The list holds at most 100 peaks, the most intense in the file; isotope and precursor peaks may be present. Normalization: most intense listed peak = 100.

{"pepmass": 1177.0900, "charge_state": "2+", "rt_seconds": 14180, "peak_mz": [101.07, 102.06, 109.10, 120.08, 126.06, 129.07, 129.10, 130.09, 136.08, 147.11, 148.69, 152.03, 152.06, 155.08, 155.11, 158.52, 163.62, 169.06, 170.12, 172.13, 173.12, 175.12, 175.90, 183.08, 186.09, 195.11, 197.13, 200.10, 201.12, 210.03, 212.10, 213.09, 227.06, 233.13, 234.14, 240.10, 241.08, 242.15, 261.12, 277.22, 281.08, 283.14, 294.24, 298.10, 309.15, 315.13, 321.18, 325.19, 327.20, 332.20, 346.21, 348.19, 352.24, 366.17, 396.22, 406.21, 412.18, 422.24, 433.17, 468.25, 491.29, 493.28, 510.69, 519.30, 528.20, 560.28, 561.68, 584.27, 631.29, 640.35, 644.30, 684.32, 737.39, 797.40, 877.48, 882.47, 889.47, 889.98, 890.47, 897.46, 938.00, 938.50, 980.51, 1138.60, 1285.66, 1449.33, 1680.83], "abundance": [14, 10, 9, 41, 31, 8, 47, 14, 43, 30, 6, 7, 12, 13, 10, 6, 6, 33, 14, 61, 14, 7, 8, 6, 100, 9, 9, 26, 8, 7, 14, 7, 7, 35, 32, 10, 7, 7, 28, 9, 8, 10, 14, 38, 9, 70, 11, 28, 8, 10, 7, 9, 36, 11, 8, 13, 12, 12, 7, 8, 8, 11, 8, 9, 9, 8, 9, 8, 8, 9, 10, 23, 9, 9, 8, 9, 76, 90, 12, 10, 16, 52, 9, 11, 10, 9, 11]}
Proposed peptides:
- GQEYPPPNLAFLEVLSEFSSK picked at isotope +1 (very likely)
Calculated monoisotopic mass: 2351.1685 Da
Source protein: Cohesin subunit SA-1 (STAG1, Q8WVM7)
Taxon: Homo sapiens
Order taken from the database: G1-Q2, P6-A10, L12-V14, S16-E17
Assignments:
101.07 immonium Q
102.06 immonium E
120.08 immonium F
129.10 y1-H2O
130.09 y1-NH3
136.08 immonium Y
147.11 y1
169.06 b2-NH3
186.09 b2
234.14 y2
298.10 b3-NH3
309.15 int. PPN
315.13 b3
321.18 y3
325.19 int. PNL
332.20 int. LAF
396.22 int. PNLA
406.21 int. PPPN
422.24 int. PPNL
468.25 y4
493.28 int. PPNLA
519.30 int. PPPNL
684.32 y6
797.40 y7
889.47 y16^2
889.98 y16^2 iso1
890.47 y16^2 iso2
938.00 y17^2
938.50 y17^2 iso1
1138.60 y10
1285.66 y11

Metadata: Source species: Homo sapiens. Digestion enzyme: trypsin. Fragmentation: HCD.